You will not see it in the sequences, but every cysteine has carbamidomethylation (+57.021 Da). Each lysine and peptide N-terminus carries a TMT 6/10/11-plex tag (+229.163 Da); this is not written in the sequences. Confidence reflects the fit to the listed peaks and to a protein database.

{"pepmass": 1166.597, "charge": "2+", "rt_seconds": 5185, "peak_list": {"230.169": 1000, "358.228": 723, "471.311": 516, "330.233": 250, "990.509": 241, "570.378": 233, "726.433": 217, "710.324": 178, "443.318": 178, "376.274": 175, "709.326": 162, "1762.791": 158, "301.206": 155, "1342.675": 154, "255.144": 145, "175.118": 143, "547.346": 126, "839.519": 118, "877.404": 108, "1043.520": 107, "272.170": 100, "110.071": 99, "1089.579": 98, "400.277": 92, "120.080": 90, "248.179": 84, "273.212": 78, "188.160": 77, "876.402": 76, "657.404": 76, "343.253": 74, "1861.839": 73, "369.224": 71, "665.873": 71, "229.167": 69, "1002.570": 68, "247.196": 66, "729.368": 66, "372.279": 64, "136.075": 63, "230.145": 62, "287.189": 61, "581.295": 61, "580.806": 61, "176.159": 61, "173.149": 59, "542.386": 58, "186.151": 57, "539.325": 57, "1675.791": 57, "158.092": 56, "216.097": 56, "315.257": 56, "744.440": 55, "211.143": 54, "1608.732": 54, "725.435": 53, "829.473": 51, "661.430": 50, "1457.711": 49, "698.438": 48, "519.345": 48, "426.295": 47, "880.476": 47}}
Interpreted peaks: 175.118 y1 +R, 272.170 y2 +P, 729.368 y5 +FFY, 1043.520 y8 +TNV, 1342.675 y11 +VAE, 1457.711 y12 +D, 1762.791 y15 +SSM, 358.228 b1 +Q, 471.311 b2 +L, 570.378 b3 +V, 657.404 b4 +S, 744.440 b5 +S, 990.509 b7 +MD, 1089.579 b8 +V, 158.092 y1-17, 255.144 y2-17, 726.433 b5-18, 330.233 a1, 443.318 a2, 542.386 a3, 216.097 TN internal, 120.080 immonium F, 136.075 immonium Y, 230.169 intact tag
Peptide: QLVSSMDVAETNVFFYPR
Confidence in the match: 99%
Modifications: only the fixed ones
Monoisotopic mass: 2331.1772 Da
Explained intensity: 61%
Cleavages seen: 12 of 17
Taxon: Mus musculus
Residues the ladder does not order: A9-E10, T11-V13, F14-Y16

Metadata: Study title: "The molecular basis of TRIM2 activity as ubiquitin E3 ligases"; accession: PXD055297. Species listed for the study: Homo sapiens and Mus musculus. Proteolysis was carried out with trypsin. Fragmentation | HCD.